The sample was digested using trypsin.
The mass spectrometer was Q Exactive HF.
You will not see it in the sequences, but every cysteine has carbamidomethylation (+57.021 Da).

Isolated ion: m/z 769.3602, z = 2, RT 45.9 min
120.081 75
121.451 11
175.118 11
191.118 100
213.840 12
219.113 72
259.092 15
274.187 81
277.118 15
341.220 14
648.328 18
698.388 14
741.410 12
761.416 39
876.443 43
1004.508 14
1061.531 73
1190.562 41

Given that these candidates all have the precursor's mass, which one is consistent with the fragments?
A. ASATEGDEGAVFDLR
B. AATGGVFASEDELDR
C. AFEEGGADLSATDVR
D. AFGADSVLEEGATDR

The peptide is AFEEGGADLSATDVR (C).

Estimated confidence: secure
Fragment matches:
- 120.081: imm F
- 175.118: y1
- 191.118: a2
- 219.113: b2
- 259.092: internal-EE
- 274.187: y2
- 277.118: internal-FE
- 648.328: y6
- 761.416: y7
- 876.443: y8
- 1004.508: y10
- 1061.531: y11
- 1190.562: y12